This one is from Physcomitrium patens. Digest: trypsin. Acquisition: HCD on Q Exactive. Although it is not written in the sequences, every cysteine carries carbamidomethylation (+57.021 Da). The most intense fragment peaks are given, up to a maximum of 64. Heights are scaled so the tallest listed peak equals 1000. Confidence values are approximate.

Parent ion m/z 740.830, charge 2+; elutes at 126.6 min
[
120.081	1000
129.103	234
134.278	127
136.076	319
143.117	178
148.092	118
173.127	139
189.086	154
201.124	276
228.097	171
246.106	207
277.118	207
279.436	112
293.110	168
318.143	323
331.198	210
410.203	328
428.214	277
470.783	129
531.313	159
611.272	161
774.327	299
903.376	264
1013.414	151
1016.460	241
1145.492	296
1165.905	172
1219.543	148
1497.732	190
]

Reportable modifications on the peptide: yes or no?
No, there is none to report.

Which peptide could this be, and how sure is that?
STFELEYGDEYK, probability 0.99

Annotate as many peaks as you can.
120.081 [imm F], 129.103 [y1-H2O], 136.076 [imm Y], 189.086 [b2], 277.118 [int(FE)], 293.110 [int(EY)], 318.143 [b3-H2O], 611.272 [y5], 774.327 [y6], 903.376 [y7], 1016.460 [y8], 1145.492 [y9]

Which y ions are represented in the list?
y5, y6, y7, y8 and y9.